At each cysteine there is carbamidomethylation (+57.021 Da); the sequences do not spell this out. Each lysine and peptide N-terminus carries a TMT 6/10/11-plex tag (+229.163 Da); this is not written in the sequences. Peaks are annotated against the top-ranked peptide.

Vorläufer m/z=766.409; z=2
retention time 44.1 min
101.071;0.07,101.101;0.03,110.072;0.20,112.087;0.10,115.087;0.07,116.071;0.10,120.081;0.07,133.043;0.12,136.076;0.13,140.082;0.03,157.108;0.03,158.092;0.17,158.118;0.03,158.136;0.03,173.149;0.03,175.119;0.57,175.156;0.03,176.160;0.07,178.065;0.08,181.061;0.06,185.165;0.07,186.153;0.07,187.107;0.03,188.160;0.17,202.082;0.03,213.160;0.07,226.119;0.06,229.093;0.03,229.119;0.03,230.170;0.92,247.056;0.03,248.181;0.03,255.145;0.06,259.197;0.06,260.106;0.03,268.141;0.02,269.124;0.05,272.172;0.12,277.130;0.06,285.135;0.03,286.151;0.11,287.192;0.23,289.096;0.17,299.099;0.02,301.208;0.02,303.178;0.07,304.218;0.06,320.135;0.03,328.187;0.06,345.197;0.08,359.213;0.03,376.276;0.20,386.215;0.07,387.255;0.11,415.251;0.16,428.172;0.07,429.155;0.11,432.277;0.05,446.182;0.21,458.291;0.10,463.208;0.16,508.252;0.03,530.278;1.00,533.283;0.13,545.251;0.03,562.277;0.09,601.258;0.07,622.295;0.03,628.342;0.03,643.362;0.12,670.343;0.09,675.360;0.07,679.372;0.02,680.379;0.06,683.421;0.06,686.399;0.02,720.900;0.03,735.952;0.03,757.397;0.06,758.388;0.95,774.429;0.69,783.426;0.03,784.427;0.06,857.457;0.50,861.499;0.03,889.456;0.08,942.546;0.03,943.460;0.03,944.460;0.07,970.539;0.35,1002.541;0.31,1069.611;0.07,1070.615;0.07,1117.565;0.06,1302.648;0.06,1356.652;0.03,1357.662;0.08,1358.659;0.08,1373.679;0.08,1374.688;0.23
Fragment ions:
- 175.119: y1 +R
- 303.178: y2 +Q
- 463.208: y3 +C
- 562.277: y4 +V
- 675.360: y5 +L
- 774.429: y6 +V
- 889.456: y7 +D
- 1002.541: y8 +I
- 1117.565: y9 +D
- 287.192: b1 +G
- 415.251: b2 +Q
- 530.278: b3 +D
- 643.362: b4 +I
- 758.388: b5 +D
- 857.457: b6 +V
- 970.539: b7 +L
- 1069.611: b8 +V
- 157.108: y1-H2O
- 158.092: y1-NH3
- 286.151: y2-NH3
- 446.182: y3-NH3
- 545.251: y4-NH3
- 259.197: a1
- 387.255: a2
- 942.546: a7
- 757.397: prec-H2O++
- 185.165: internal-VL-CO
- 213.160: internal-VL
- 229.119: internal-DI
- 260.106: internal-VC
- 289.096: internal-CQ
- 328.187: internal-IDV
- 101.071: Q immonium
- 112.087: R-NH3 immonium
- 133.043: C(cam) immonium
- 230.170: tag ion
- 1070.615: b8 iso1
Likeliest peptide: GQDIDVLVCQR, 0.99
PTMs: only the fixed ones; Explained intensity: 67%; Bond coverage: 10 of 10; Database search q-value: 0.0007; Taxon: Mus musculus; Measured neutral mass: 1530.803 Da

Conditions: Sample from Mus musculus. Protease: trypsin. Spectra were acquired by HCD fragmentation; the instrument was Q Exactive.